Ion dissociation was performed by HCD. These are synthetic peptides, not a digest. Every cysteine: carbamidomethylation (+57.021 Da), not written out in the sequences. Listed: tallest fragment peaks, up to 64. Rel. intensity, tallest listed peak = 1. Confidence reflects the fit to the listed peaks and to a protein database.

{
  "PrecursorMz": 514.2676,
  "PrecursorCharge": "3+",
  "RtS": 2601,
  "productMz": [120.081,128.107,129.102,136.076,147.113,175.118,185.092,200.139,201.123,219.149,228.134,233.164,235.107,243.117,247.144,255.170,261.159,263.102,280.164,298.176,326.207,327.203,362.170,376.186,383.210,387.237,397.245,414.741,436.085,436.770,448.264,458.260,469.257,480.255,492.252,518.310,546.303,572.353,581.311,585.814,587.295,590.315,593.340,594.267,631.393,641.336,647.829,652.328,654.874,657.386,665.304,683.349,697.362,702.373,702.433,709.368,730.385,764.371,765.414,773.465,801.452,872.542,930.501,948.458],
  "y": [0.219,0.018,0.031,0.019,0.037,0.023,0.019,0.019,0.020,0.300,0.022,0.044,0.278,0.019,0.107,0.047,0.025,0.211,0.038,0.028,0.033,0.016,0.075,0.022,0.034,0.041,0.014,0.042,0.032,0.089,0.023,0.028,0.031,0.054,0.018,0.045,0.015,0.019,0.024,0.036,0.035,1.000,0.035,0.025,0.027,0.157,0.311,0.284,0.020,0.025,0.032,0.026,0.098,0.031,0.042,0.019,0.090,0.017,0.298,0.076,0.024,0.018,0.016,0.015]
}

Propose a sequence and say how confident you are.
FVDPRFADLGTFR
Confidence in the match: 0.99

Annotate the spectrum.
immonium F (120.08), y1 (175.12), a2 (219.15), b2 (247.14), b3 (362.17), y4 (480.26), y10-H2O++ (581.31), int PRFAD (587.30), y10++ (590.32), y5 (593.34), y11++ (647.83), y12++ (697.36), b8 (948.46)

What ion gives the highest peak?
mz=590.315; ion=y10++; description=the last 10 residues (PRFADLGTFR), charge 2+

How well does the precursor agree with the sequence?
Calculated m/z: 514.2684; error: -1.6 ppm.

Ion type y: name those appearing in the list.
y1, y4, y5, y10, y11 and y12.

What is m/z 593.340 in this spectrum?
m/z 593.340 corresponds to y5, i.e. the last 5 residues (LGTFR), charge 1+.